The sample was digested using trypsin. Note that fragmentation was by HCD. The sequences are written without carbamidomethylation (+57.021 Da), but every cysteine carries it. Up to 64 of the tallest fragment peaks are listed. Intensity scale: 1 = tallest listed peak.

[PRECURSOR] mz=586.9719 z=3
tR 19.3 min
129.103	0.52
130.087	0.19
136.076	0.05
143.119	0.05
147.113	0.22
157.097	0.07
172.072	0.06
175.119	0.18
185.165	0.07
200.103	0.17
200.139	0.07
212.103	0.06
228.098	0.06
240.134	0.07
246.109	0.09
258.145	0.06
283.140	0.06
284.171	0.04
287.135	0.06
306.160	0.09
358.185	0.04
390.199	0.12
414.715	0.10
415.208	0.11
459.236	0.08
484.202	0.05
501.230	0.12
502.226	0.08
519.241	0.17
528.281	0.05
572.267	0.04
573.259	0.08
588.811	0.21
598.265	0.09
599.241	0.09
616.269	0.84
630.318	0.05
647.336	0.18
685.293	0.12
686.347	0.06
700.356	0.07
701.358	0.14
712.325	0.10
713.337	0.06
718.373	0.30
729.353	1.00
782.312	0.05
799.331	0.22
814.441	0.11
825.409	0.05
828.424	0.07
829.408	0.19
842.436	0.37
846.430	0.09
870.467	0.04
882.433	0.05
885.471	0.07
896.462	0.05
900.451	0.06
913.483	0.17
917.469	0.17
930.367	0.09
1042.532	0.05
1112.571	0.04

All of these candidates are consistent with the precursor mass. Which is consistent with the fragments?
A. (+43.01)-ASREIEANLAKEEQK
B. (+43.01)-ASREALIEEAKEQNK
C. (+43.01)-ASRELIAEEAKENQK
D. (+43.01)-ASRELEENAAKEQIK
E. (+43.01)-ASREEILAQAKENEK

E, sequence (+43.01)-ASREEILAQAKENEK. Matches (b and y ions) = 4 for A, 6 for B, 6 for C, 4 for D and 15 for E.

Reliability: high
Peaks accounted for:
| m/z | ion |
|---|---|
| 729.35 | b_6 |
| 616.27 | b_5 |
| 129.10 | y_1-H2O |
| 842.44 | b_7 |
| 718.37 | y_6 |
| 147.11 | y_1 |
| 130.09 | y_1-NH3 |
| 829.41 | y_7-NH3 |
| 647.34 | y_5 |
| 913.48 | b_8 |
| 519.24 | y_4 |
| 917.47 | y_8 |
| 200.10 | AQ internal |
| 701.36 | y_12²⁺ |
| 390.20 | y_3 |
| 501.23 | y_4-H2O |
| 814.44 | a_7 |
| 415.21 | y_7-NH3²⁺ |
| 414.72 | y_7-H2O²⁺ |
| 712.33 | b_6-NH3 |
| 599.24 | b_5-NH3 |
| 846.43 | y_7 |
| 502.23 | SREE internal |
| 459.24 | y_8²⁺ |
| 200.14 | AK internal |
| 700.36 | y_6-H2O |
| 828.42 | y_7-H2O |
| 258.15 | y_2-H2O |
| 825.41 | b_7-NH3 |
| 528.28 | REEI internal |
| 1112.57 | b_10 |
| 358.19 | b_3 |